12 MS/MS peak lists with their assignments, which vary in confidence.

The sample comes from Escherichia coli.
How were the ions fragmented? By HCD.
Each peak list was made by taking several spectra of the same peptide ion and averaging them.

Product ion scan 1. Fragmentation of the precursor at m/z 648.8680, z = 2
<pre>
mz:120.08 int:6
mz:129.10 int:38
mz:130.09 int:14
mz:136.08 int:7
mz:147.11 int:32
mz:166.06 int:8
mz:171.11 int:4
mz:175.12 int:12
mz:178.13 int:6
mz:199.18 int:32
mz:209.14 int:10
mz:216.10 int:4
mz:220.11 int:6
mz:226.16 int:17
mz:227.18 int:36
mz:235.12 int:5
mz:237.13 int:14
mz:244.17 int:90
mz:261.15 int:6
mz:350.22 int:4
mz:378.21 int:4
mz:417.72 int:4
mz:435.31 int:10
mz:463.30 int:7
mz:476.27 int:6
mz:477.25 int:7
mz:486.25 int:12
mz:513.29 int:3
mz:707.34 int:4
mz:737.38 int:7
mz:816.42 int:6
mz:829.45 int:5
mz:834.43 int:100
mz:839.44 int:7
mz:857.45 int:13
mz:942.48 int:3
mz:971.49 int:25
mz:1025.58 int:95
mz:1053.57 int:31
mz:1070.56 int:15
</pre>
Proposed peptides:
1. LLVHPSTSPVPK and a sodium ion in place of a proton (+21.982 Da), position not fixed by the fragments (90%)
Protein: Periplasmic oligopeptide-binding protein OppA (oppA, P23843)
Annotated peaks:
<pre>
mz:120.08 int:6 = none
mz:129.10 int:38 = none
mz:130.09 int:14 = none
mz:136.08 int:7 = none
mz:147.11 int:32 = none
mz:166.06 int:8 = none
mz:171.11 int:4 = none
mz:175.12 int:12 = none
mz:178.13 int:6 = none
mz:199.18 int:32 = a_2
mz:209.14 int:10 = none
mz:216.10 int:4 = none
mz:220.11 int:6 = none
mz:226.16 int:17 = none
mz:227.18 int:36 = b_2
mz:235.12 int:5 = none
mz:237.13 int:14 = none
mz:244.17 int:90 = none
mz:261.15 int:6 = none
mz:350.22 int:4 = internal LVH
mz:378.21 int:4 = none
mz:417.72 int:4 = y_8++
mz:435.31 int:10 = a_4
mz:463.30 int:7 = b_4
mz:476.27 int:6 = none
mz:477.25 int:7 = y_9-H2O++
mz:486.25 int:12 = y_9++
mz:513.29 int:3 = none
mz:707.34 int:4 = none
mz:737.38 int:7 = y_7
mz:816.42 int:6 = y_8-H2O
mz:829.45 int:5 = none
mz:834.43 int:100 = y_8
mz:839.44 int:7 = none
mz:857.45 int:13 = none
mz:942.48 int:3 = none
mz:971.49 int:25 = y_9
mz:1025.58 int:95 = none
mz:1053.57 int:31 = none
mz:1070.56 int:15 = y_10
</pre>

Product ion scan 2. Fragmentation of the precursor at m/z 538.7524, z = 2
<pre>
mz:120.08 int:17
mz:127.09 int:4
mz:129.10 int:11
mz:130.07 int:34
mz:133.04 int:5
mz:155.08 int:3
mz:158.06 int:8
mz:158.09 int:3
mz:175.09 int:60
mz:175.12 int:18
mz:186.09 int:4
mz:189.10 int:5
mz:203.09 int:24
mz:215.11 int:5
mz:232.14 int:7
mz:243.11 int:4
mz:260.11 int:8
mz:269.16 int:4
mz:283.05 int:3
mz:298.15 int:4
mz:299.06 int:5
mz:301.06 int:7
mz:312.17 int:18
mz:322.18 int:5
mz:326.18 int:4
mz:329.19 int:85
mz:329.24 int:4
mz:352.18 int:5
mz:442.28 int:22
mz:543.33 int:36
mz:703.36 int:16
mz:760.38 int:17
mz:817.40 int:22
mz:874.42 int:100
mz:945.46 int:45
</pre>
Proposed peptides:
1. MAGGGC(cam)TLPGR (99%)
Mods: carbamidomethylation on C6
Formula: C42H73N15O14S2
Protein: L(+)-tartrate dehydratase subunit alpha (ttdA, P05847)
Annotated peaks:
<pre>
mz:120.08 int:17 = none
mz:127.09 int:4 = internal PG-CO
mz:129.10 int:11 = none
mz:130.07 int:34 = none
mz:133.04 int:5 = imm(C(cam))
mz:155.08 int:3 = internal PG
mz:158.06 int:8 = none
mz:158.09 int:3 = y_1-NH3
mz:175.09 int:60 = a_2
mz:175.12 int:18 = y_1
mz:186.09 int:4 = internal AGG
mz:189.10 int:5 = none
mz:203.09 int:24 = b_2
mz:215.11 int:5 = y_2-NH3
mz:232.14 int:7 = y_2
mz:243.11 int:4 = internal AGGG
mz:260.11 int:8 = b_3
mz:269.16 int:4 = none
mz:283.05 int:3 = none
mz:298.15 int:4 = none
mz:299.06 int:5 = none
mz:301.06 int:7 = none
mz:312.17 int:18 = y_3-NH3
mz:322.18 int:5 = none
mz:326.18 int:4 = none
mz:329.19 int:85 = y_3
mz:329.24 int:4 = none
mz:352.18 int:5 = y_6++
mz:442.28 int:22 = y_4
mz:543.33 int:36 = y_5
mz:703.36 int:16 = y_6
mz:760.38 int:17 = y_7
mz:817.40 int:22 = y_8
mz:874.42 int:100 = y_9
mz:945.46 int:45 = y_10
</pre>

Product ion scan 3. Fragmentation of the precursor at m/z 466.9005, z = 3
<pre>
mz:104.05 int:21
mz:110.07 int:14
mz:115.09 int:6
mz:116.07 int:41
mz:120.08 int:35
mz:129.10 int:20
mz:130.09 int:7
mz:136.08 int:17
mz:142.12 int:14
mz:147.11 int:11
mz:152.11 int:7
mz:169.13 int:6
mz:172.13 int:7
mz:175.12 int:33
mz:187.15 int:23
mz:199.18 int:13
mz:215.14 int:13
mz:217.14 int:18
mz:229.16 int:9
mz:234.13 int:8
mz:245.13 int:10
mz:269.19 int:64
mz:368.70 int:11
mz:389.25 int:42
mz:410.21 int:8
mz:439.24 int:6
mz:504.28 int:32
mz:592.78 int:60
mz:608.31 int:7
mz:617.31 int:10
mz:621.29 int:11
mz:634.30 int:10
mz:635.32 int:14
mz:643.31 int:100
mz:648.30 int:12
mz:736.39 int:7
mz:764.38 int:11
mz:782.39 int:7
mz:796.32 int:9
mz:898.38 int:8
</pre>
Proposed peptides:
1. LTMRDFMDTLR (99%)
Mods: none
Formula: C59H99N17O18S2
Protein: UPF0178 protein YaiI (yaiI, P0A8D3)
Annotated peaks:
<pre>
mz:104.05 int:21 = imm(M)
mz:110.07 int:14 = none
mz:115.09 int:6 = none
mz:116.07 int:41 = none
mz:120.08 int:35 = imm(F)
mz:129.10 int:20 = none
mz:130.09 int:7 = none
mz:136.08 int:17 = none
mz:142.12 int:14 = none
mz:147.11 int:11 = none
mz:152.11 int:7 = none
mz:169.13 int:6 = none
mz:172.13 int:7 = none
mz:175.12 int:33 = y_1
mz:187.15 int:23 = a_2
mz:199.18 int:13 = none
mz:215.14 int:13 = b_2
mz:217.14 int:18 = none
mz:229.16 int:9 = none
mz:234.13 int:8 = none
mz:245.13 int:10 = none
mz:269.19 int:64 = none
mz:368.70 int:11 = none
mz:389.25 int:42 = y_3
mz:410.21 int:8 = none
mz:439.24 int:6 = none
mz:504.28 int:32 = y_4
mz:592.78 int:60 = y_9++
mz:608.31 int:7 = none
mz:617.31 int:10 = b_5
mz:621.29 int:11 = none
mz:634.30 int:10 = y_10-H2O++
mz:635.32 int:14 = y_5
mz:643.31 int:100 = y_10++
mz:648.30 int:12 = none
mz:736.39 int:7 = a_6
mz:764.38 int:11 = b_6
mz:782.39 int:7 = y_6
mz:796.32 int:9 = none
mz:898.38 int:8 = none
</pre>

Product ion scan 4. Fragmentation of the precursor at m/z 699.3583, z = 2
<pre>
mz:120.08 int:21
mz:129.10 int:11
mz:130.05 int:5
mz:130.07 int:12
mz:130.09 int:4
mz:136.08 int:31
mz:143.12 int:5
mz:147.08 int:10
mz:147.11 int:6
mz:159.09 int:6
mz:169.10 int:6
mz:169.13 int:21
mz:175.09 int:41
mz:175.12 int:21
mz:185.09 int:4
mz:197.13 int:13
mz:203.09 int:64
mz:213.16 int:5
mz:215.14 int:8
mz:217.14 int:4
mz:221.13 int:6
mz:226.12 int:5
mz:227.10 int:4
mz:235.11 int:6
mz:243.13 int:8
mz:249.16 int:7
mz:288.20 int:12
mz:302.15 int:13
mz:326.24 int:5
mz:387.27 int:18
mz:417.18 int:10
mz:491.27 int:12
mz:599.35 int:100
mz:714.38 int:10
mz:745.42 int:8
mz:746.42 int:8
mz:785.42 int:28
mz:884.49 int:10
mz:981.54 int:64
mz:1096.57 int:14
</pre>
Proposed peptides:
1. MAVDPVADPDLVR (99%)
Mods: none
Formula: C60H100N16O20S
Protein: HTH-type transcriptional regulator CysB (cysB, P0A9F3)
Annotated peaks:
<pre>
mz:120.08 int:21 = none
mz:129.10 int:11 = none
mz:130.05 int:5 = none
mz:130.07 int:12 = none
mz:130.09 int:4 = none
mz:136.08 int:31 = none
mz:143.12 int:5 = none
mz:147.08 int:10 = none
mz:147.11 int:6 = none
mz:159.09 int:6 = none
mz:169.10 int:6 = none
mz:169.13 int:21 = internal PV-CO
mz:175.09 int:41 = a_2
mz:175.12 int:21 = y_1
mz:185.09 int:4 = none
mz:197.13 int:13 = internal PV
mz:203.09 int:64 = b_2
mz:213.16 int:5 = internal LV
mz:215.14 int:8 = none
mz:217.14 int:4 = none
mz:221.13 int:6 = none
mz:226.12 int:5 = none
mz:227.10 int:4 = none
mz:235.11 int:6 = none
mz:243.13 int:8 = none
mz:249.16 int:7 = none
mz:288.20 int:12 = none
mz:302.15 int:13 = b_3
mz:326.24 int:5 = none
mz:387.27 int:18 = y_3
mz:417.18 int:10 = b_4
mz:491.27 int:12 = y_9++
mz:599.35 int:100 = y_5
mz:714.38 int:10 = y_6
mz:745.42 int:8 = none
mz:746.42 int:8 = none
mz:785.42 int:28 = y_7
mz:884.49 int:10 = y_8
mz:981.54 int:64 = y_9
mz:1096.57 int:14 = y_10
</pre>

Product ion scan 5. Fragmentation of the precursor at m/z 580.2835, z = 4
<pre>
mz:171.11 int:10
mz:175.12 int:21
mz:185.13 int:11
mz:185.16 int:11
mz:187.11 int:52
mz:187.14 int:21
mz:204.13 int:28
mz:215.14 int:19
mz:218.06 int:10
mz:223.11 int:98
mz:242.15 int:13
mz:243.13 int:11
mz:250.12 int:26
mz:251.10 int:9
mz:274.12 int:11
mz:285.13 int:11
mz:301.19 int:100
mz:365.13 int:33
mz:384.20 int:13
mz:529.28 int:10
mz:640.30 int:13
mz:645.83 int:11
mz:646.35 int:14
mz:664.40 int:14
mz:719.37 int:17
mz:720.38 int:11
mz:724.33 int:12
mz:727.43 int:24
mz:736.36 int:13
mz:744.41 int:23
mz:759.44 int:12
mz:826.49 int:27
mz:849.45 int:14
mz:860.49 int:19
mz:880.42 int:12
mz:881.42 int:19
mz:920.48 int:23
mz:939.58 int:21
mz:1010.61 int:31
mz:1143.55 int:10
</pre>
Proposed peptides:
1. M(ox)DDQLKQSALDFHEFPVPGK (60%)
Annotated peaks:
<pre>
mz:171.11 int:10 = none
mz:175.12 int:21 = none
mz:185.13 int:11 = none
mz:185.16 int:11 = none
mz:187.11 int:52 = y_2-NH3
mz:187.14 int:21 = none
mz:204.13 int:28 = y_2
mz:215.14 int:19 = none
mz:218.06 int:10 = none
mz:223.11 int:98 = none
mz:242.15 int:13 = none
mz:243.13 int:11 = none
mz:250.12 int:26 = none
mz:251.10 int:9 = none
mz:274.12 int:11 = none
mz:285.13 int:11 = none
mz:301.19 int:100 = y_3
mz:365.13 int:33 = none
mz:384.20 int:13 = none
mz:529.28 int:10 = y_9++
mz:640.30 int:13 = b_16+++
mz:645.83 int:11 = none
mz:646.35 int:14 = none
mz:664.40 int:14 = none
mz:719.37 int:17 = none
mz:720.38 int:11 = none
mz:724.33 int:12 = none
mz:727.43 int:24 = none
mz:736.36 int:13 = none
mz:744.41 int:23 = none
mz:759.44 int:12 = none
mz:826.49 int:27 = none
mz:849.45 int:14 = none
mz:860.49 int:19 = none
mz:880.42 int:12 = none
mz:881.42 int:19 = none
mz:920.48 int:23 = none
mz:939.58 int:21 = none
mz:1010.61 int:31 = none
mz:1143.55 int:10 = none
</pre>

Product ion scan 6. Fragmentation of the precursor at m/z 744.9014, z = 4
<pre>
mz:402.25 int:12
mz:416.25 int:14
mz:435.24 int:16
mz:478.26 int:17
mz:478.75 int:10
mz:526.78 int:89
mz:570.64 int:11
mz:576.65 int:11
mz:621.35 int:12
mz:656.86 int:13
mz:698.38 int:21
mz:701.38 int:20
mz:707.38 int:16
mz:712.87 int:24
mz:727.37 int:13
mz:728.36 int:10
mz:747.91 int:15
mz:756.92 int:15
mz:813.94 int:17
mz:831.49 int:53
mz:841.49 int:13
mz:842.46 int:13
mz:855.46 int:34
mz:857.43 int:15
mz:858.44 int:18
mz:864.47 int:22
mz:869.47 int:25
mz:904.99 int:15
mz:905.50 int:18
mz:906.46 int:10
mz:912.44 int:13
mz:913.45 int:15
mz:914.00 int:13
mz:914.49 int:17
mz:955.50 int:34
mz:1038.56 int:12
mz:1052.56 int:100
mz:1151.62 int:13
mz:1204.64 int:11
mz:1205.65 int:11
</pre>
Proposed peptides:
1. LVHRDPLPGAQQTVNAAVPPSLSAHC(cam)LK (90%)
Mods: carbamidomethylation on C26
Formula: C130H214N40O38S
Annotated peaks:
<pre>
mz:402.25 int:12 = none
mz:416.25 int:14 = b_7++
mz:435.24 int:16 = none
mz:478.26 int:17 = none
mz:478.75 int:10 = none
mz:526.78 int:89 = none
mz:570.64 int:11 = none
mz:576.65 int:11 = none
mz:621.35 int:12 = b_5
mz:656.86 int:13 = b_12++
mz:698.38 int:21 = b_13-H2O++
mz:701.38 int:20 = none
mz:707.38 int:16 = b_13++
mz:712.87 int:24 = none
mz:727.37 int:13 = none
mz:728.36 int:10 = none
mz:747.91 int:15 = b_14-H2O++
mz:756.92 int:15 = b_14++
mz:813.94 int:17 = b_15++
mz:831.49 int:53 = b_7
mz:841.49 int:13 = none
mz:842.46 int:13 = none
mz:855.46 int:34 = none
mz:857.43 int:15 = none
mz:858.44 int:18 = none
mz:864.47 int:22 = none
mz:869.47 int:25 = none
mz:904.99 int:15 = none
mz:905.50 int:18 = none
mz:906.46 int:10 = b_26+++
mz:912.44 int:13 = none
mz:913.45 int:15 = none
mz:914.00 int:13 = none
mz:914.49 int:17 = none
mz:955.50 int:34 = none
mz:1038.56 int:12 = none
mz:1052.56 int:100 = none
mz:1151.62 int:13 = none
mz:1204.64 int:11 = none
mz:1205.65 int:11 = none
</pre>

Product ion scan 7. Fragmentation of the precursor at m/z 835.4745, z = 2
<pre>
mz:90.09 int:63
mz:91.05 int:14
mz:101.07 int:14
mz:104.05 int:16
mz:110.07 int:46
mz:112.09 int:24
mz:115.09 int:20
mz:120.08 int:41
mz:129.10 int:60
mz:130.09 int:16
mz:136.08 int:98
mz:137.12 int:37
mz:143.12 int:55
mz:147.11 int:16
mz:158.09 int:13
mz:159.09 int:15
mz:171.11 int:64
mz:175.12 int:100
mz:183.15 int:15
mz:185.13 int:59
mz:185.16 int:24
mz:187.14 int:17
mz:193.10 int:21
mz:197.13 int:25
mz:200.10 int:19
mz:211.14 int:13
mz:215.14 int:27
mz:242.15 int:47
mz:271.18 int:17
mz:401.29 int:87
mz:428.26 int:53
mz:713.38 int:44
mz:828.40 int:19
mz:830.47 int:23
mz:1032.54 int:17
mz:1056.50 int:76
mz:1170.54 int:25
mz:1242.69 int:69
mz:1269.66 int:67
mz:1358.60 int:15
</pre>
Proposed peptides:
1. LTGRPICVTAAADILR (90%)
Mods: none
Formula: C72H128N22O21S
Protein: PhoH-like protein (ybeZ, P0A9K3)
Annotated peaks:
<pre>
mz:90.09 int:63 = none
mz:91.05 int:14 = none
mz:101.07 int:14 = none
mz:104.05 int:16 = none
mz:110.07 int:46 = none
mz:112.09 int:24 = imm(R-NH3)
mz:115.09 int:20 = none
mz:120.08 int:41 = none
mz:129.10 int:60 = none
mz:130.09 int:16 = none
mz:136.08 int:98 = none
mz:137.12 int:37 = none
mz:143.12 int:55 = none
mz:147.11 int:16 = none
mz:158.09 int:13 = y_1-NH3
mz:159.09 int:15 = none
mz:171.11 int:64 = none
mz:175.12 int:100 = y_1
mz:183.15 int:15 = none
mz:185.13 int:59 = none
mz:185.16 int:24 = none
mz:187.14 int:17 = a_2
mz:193.10 int:21 = none
mz:197.13 int:25 = b_2-H2O
mz:200.10 int:19 = none
mz:211.14 int:13 = none
mz:215.14 int:27 = b_2
mz:242.15 int:47 = none
mz:271.18 int:17 = y_2-NH3
mz:401.29 int:87 = y_3
mz:428.26 int:53 = b_4
mz:713.38 int:44 = none
mz:828.40 int:19 = none
mz:830.47 int:23 = y_8
mz:1032.54 int:17 = y_10
mz:1056.50 int:76 = none
mz:1170.54 int:25 = none
mz:1242.69 int:69 = y_12
mz:1269.66 int:67 = b_13
mz:1358.60 int:15 = none
</pre>

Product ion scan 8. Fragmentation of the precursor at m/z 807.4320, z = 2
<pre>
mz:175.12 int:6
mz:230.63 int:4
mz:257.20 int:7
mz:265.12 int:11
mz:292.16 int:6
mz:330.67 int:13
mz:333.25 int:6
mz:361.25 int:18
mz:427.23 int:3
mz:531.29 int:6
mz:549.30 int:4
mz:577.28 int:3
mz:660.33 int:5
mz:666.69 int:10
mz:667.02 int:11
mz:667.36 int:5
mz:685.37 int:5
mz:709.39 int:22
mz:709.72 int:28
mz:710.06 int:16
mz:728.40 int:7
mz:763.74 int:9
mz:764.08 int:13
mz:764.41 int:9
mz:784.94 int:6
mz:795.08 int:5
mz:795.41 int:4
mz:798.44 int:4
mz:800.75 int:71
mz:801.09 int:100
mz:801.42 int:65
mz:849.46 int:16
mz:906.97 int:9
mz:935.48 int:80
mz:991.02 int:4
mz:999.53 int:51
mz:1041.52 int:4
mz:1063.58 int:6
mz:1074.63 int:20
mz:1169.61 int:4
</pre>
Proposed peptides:
1. MLSIKDLHVSVEDK (90%)
Mods: none
Formula: C70H120N18O23S
Protein: Probable ATP-dependent transporter SufC (sufC, P77499)
Annotated peaks:
<pre>
mz:175.12 int:6 = none
mz:230.63 int:4 = none
mz:257.20 int:7 = none
mz:265.12 int:11 = none
mz:292.16 int:6 = none
mz:330.67 int:13 = none
mz:333.25 int:6 = none
mz:361.25 int:18 = none
mz:427.23 int:3 = b_4-H2O
mz:531.29 int:6 = none
mz:549.30 int:4 = none
mz:577.28 int:3 = y_5
mz:660.33 int:5 = none
mz:666.69 int:10 = none
mz:667.02 int:11 = none
mz:667.36 int:5 = none
mz:685.37 int:5 = y_12++
mz:709.39 int:22 = none
mz:709.72 int:28 = none
mz:710.06 int:16 = none
mz:728.40 int:7 = none
mz:763.74 int:9 = none
mz:764.08 int:13 = none
mz:764.41 int:9 = none
mz:784.94 int:6 = none
mz:795.08 int:5 = none
mz:795.41 int:4 = y_7-H2O
mz:798.44 int:4 = p-H2O++
mz:800.75 int:71 = none
mz:801.09 int:100 = none
mz:801.42 int:65 = none
mz:849.46 int:16 = none
mz:906.97 int:9 = none
mz:935.48 int:80 = none
mz:991.02 int:4 = none
mz:999.53 int:51 = none
mz:1041.52 int:4 = y_9
mz:1063.58 int:6 = none
mz:1074.63 int:20 = none
mz:1169.61 int:4 = y_10
</pre>

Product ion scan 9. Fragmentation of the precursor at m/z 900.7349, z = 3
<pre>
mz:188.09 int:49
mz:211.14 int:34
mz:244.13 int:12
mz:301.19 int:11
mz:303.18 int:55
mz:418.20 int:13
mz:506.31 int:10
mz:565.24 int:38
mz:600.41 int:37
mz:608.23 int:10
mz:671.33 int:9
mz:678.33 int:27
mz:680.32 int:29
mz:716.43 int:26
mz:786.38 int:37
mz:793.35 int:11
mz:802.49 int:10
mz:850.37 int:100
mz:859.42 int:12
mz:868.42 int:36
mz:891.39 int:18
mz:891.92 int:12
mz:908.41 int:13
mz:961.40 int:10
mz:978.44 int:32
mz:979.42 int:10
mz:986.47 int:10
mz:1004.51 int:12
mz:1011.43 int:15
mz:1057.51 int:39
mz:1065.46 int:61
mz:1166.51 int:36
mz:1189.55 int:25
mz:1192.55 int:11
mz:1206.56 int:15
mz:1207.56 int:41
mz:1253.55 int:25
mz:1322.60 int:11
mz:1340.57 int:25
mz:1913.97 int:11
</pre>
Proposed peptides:
1. LPPASSSTTSGASN(deam)TSSTSQGDIM(ox)DQR (99%)
Mods: deamidation on N14 and oxidation on M24
Formula: C105H174N32O49S
Protein: Modulator of FtsH protease HflK (hflK, P0ABC7)
Annotated peaks:
<pre>
mz:188.09 int:49 = none
mz:211.14 int:34 = b_2
mz:244.13 int:12 = none
mz:301.19 int:11 = none
mz:303.18 int:55 = y_2
mz:418.20 int:13 = y_3
mz:506.31 int:10 = none
mz:565.24 int:38 = y_4
mz:600.41 int:37 = none
mz:608.23 int:10 = none
mz:671.33 int:9 = none
mz:678.33 int:27 = y_5
mz:680.32 int:29 = none
mz:716.43 int:26 = none
mz:786.38 int:37 = y_7-CH4SO
mz:793.35 int:11 = y_6
mz:802.49 int:10 = none
mz:850.37 int:100 = y_7
mz:859.42 int:12 = none
mz:868.42 int:36 = none
mz:891.39 int:18 = none
mz:891.92 int:12 = none
mz:908.41 int:13 = none
mz:961.40 int:10 = y_8-NH3
mz:978.44 int:32 = y_8
mz:979.42 int:10 = none
mz:986.47 int:10 = b_11
mz:1004.51 int:12 = none
mz:1011.43 int:15 = none
mz:1057.51 int:39 = b_12
mz:1065.46 int:61 = y_9
mz:1166.51 int:36 = y_10
mz:1189.55 int:25 = y_11-CH4SO
mz:1192.55 int:11 = none
mz:1206.56 int:15 = none
mz:1207.56 int:41 = none
mz:1253.55 int:25 = y_11
mz:1322.60 int:11 = none
mz:1340.57 int:25 = y_12
mz:1913.97 int:11 = none
</pre>

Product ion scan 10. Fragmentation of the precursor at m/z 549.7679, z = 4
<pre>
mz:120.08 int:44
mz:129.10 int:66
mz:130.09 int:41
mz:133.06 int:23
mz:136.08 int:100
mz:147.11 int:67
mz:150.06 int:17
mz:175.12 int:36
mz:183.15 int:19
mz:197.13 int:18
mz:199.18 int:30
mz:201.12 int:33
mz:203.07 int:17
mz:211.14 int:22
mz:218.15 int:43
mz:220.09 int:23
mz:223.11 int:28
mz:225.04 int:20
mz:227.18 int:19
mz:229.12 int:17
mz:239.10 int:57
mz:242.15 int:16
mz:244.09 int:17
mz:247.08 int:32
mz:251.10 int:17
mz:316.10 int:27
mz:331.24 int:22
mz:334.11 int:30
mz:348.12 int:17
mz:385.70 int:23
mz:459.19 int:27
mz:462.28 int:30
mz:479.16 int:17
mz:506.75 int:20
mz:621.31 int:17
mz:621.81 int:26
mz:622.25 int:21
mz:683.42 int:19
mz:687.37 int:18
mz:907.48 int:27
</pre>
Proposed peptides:
1. MDSYVDLLQSHGGSMIMLAK (90%)
Mods: none
Formula: C94H154N24O30S3
Protein: Fumarate hydratase class I, anaerobic (fumB, P14407)
Annotated peaks:
<pre>
mz:120.08 int:44 = none
mz:129.10 int:66 = y_1-H2O
mz:130.09 int:41 = y_1-NH3
mz:133.06 int:23 = none
mz:136.08 int:100 = imm(Y)
mz:147.11 int:67 = y_1
mz:150.06 int:17 = none
mz:175.12 int:36 = none
mz:183.15 int:19 = none
mz:197.13 int:18 = none
mz:199.18 int:30 = internal LL-CO
mz:201.12 int:33 = y_2-NH3
mz:203.07 int:17 = internal DS
mz:211.14 int:22 = none
mz:218.15 int:43 = y_2
mz:220.09 int:23 = none
mz:223.11 int:28 = internal SY-CO
mz:225.04 int:20 = none
mz:227.18 int:19 = internal LL
mz:229.12 int:17 = internal DL
mz:239.10 int:57 = none
mz:242.15 int:16 = internal LQ
mz:244.09 int:17 = none
mz:247.08 int:32 = b_2
mz:251.10 int:17 = internal SY
mz:316.10 int:27 = b_3-H2O
mz:331.24 int:22 = y_3
mz:334.11 int:30 = b_3
mz:348.12 int:17 = none
mz:385.70 int:23 = none
mz:459.19 int:27 = none
mz:462.28 int:30 = y_4
mz:479.16 int:17 = b_4-H2O
mz:506.75 int:20 = none
mz:621.31 int:17 = y_12-H2O++
mz:621.81 int:26 = y_12-NH3++
mz:622.25 int:21 = none
mz:683.42 int:19 = none
mz:687.37 int:18 = none
mz:907.48 int:27 = y_9
</pre>

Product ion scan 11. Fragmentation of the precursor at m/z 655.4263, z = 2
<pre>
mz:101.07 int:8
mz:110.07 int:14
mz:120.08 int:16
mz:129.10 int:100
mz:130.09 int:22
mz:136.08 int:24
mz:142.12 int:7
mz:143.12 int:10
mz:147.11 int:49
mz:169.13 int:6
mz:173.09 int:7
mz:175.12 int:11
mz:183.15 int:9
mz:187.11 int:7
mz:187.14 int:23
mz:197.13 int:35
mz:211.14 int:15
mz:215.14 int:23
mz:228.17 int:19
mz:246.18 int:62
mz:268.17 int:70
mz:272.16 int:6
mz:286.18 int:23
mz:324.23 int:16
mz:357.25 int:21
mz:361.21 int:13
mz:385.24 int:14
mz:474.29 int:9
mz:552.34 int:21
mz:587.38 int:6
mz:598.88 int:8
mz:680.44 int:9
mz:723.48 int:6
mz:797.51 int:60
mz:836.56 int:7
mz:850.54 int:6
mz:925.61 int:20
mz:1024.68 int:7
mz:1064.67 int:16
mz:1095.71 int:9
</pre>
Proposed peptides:
1. LTAVKPIIIDVK (99%)
Mods: none
Formula: C62H112N14O16
Protein: Protein/nucleic acid deglycase 2 (yhbO, P45470)
Annotated peaks:
<pre>
mz:101.07 int:8 = none
mz:110.07 int:14 = none
mz:120.08 int:16 = none
mz:129.10 int:100 = y_1-H2O
mz:130.09 int:22 = y_1-NH3
mz:136.08 int:24 = none
mz:142.12 int:7 = none
mz:143.12 int:10 = none
mz:147.11 int:49 = y_1
mz:169.13 int:6 = none
mz:173.09 int:7 = internal TA
mz:175.12 int:11 = none
mz:183.15 int:9 = internal PI-CO
mz:187.11 int:7 = none
mz:187.14 int:23 = a_2
mz:197.13 int:35 = b_2-H2O
mz:211.14 int:15 = internal PI
mz:215.14 int:23 = b_2
mz:228.17 int:19 = y_2-H2O
mz:246.18 int:62 = y_2
mz:268.17 int:70 = b_3-H2O
mz:272.16 int:6 = internal TAV
mz:286.18 int:23 = b_3
mz:324.23 int:16 = internal PII
mz:357.25 int:21 = a_4
mz:361.21 int:13 = y_3
mz:385.24 int:14 = b_4
mz:474.29 int:9 = y_4
mz:552.34 int:21 = internal PIIID
mz:587.38 int:6 = y_5
mz:598.88 int:8 = y_11++
mz:680.44 int:9 = none
mz:723.48 int:6 = b_7
mz:797.51 int:60 = y_7
mz:836.56 int:7 = b_8
mz:850.54 int:6 = none
mz:925.61 int:20 = y_8
mz:1024.68 int:7 = y_9
mz:1064.67 int:16 = b_10
mz:1095.71 int:9 = y_10
</pre>

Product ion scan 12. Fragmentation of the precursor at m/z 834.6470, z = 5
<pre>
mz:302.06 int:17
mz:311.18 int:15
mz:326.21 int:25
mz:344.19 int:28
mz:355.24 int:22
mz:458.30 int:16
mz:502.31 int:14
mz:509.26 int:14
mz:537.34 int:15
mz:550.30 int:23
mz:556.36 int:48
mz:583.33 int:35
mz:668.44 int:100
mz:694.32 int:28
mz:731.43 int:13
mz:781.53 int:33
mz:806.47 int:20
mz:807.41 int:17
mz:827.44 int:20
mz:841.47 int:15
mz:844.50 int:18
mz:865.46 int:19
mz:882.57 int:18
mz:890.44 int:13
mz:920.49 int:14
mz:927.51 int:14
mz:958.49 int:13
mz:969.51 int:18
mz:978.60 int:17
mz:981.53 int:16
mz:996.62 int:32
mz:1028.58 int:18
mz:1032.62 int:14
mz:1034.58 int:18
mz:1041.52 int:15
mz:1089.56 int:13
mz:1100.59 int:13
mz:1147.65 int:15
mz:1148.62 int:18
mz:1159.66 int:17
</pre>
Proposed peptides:
1. LQISFFEYALGAAEDIANKIKQTTDEYINTILPPLTK (60%)
Annotated peaks:
<pre>
mz:302.06 int:17 = none
mz:311.18 int:15 = none
mz:326.21 int:25 = y_6-NH3++
mz:344.19 int:28 = none
mz:355.24 int:22 = b_3
mz:458.30 int:16 = y_4
mz:502.31 int:14 = none
mz:509.26 int:14 = none
mz:537.34 int:15 = y_5-H2O
mz:550.30 int:23 = none
mz:556.36 int:48 = none
mz:583.33 int:35 = none
mz:668.44 int:100 = y_6
mz:694.32 int:28 = none
mz:731.43 int:13 = none
mz:781.53 int:33 = y_7
mz:806.47 int:20 = none
mz:807.41 int:17 = none
mz:827.44 int:20 = none
mz:841.47 int:15 = none
mz:844.50 int:18 = none
mz:865.46 int:19 = b_7
mz:882.57 int:18 = y_8
mz:890.44 int:13 = none
mz:920.49 int:14 = none
mz:927.51 int:14 = none
mz:958.49 int:13 = none
mz:969.51 int:18 = none
mz:978.60 int:17 = y_9-H2O
mz:981.53 int:16 = none
mz:996.62 int:32 = y_9
mz:1028.58 int:18 = none
mz:1032.62 int:14 = none
mz:1034.58 int:18 = none
mz:1041.52 int:15 = b_19++
mz:1089.56 int:13 = b_20-NH3++
mz:1100.59 int:13 = none
mz:1147.65 int:15 = none
mz:1148.62 int:18 = none
mz:1159.66 int:17 = none
</pre>